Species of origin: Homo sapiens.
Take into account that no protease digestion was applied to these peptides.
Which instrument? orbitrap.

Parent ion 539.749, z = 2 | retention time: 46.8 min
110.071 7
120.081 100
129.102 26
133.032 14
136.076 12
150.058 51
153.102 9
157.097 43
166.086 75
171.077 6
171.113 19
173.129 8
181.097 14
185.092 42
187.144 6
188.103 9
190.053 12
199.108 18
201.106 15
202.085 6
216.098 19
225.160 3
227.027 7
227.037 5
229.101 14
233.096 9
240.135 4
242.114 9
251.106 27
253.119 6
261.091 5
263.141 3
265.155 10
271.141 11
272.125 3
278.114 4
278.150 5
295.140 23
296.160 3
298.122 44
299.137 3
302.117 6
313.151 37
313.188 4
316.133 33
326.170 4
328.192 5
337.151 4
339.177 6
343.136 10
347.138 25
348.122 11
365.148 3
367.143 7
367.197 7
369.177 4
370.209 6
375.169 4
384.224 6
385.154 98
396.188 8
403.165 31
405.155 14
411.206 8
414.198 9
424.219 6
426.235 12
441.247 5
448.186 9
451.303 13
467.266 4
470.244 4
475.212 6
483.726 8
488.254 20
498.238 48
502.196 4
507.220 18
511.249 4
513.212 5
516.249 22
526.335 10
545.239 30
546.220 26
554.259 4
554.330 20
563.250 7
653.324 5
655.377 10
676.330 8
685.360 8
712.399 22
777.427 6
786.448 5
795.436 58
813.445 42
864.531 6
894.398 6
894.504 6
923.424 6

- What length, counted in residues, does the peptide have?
  Residues: 10.

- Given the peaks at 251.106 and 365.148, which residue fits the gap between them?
  Delta = 114.042; match: asparagine (N) (residue mass 114.043).

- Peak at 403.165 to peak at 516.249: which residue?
  They sit 113.084 apart, and that matches leucine or isoleucine (L/I) (residue mass 113.084).

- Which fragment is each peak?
  y1 +M at 150.058 | y2 +T at 251.106 | y3 +N at 365.148 | y5 +PT at 563.250 | y6 +I at 676.330 | y8 +MS at 894.398 | b2 +SP at 185.092 | b3 +M at 316.133 | b4 +S at 403.165 | b5 +I at 516.249 | y2-H2O at 233.096 | y3-H2O at 347.138 | y3-NH3 at 348.122 | y4-H2O at 448.186 | y5-H2O at 545.239 | y5-NH3 at 546.220 | b3-H2O at 298.122 | b4-H2O at 385.154 | b5-H2O at 498.238 | a2 at 157.097 | a4 at 375.169 | a5 at 488.254 | internal PTN-H2O at 295.140 | internal PTN at 313.151 | internal PTNT at 414.198 | internal IPTN at 426.235

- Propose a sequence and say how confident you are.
  SPMSIPTNTM
Estimated probability: 99%
Probable co-eluting peptide: KPSQITGTVF (2+, m/z 539.30): y1 at 166.086 | y2 at 265.155 | b3 at 313.188 | b4 at 441.247 | b5 at 554.330 | b6 at 655.377 | b7 at 712.399 | b8 at 813.445